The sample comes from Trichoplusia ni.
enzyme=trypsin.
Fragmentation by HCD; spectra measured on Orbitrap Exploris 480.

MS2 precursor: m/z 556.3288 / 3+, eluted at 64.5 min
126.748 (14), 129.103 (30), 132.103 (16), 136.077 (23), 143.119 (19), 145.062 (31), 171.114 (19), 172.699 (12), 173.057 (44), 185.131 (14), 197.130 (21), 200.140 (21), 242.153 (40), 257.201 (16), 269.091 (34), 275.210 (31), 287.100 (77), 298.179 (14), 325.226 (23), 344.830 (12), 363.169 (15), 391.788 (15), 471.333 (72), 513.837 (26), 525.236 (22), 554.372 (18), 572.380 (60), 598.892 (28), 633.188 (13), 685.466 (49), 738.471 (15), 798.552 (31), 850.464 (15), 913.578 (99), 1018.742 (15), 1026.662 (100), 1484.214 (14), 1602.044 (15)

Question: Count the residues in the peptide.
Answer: Peptide length = 16 residues.

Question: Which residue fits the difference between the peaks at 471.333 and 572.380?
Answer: With a residue mass of 101.048, threonine (T) matches the gap of 101.047.

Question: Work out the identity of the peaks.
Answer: 129.103 -> y1-18, 143.119 -> internal AV-28, 145.062 -> a2, 171.114 -> internal AV, 173.057 -> b2, 185.131 -> internal IA, 197.130 -> internal PV, 242.153 -> internal AAV, 257.201 -> y2-18, 269.091 -> b3-18, 275.210 -> y2, 287.100 -> b3, 298.179 -> internal TPV, 325.226 -> internal PVK, 471.333 -> y4, 513.837 -> y9^2, 525.236 -> b6-17, 554.372 -> y5-18, 572.380 -> y5, 598.892 -> y11^2, 685.466 -> y6, 798.552 -> y7, 913.578 -> y8, 1026.662 -> y9

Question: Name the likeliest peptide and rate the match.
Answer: {"DGNIAAVLDLLTPVKK": "99%"}

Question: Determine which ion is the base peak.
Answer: m/z 1026.662, ion y9, the last 9 residues (LDLLTPVKK), charge 1+.

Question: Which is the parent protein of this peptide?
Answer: Sequestosome-1-like isoform X1 (LOC113496361, A0A7E5VT66), residues 543 to 558.

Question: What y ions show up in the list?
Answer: y2, y4, y5, y6, y7, y8, y9 and y11.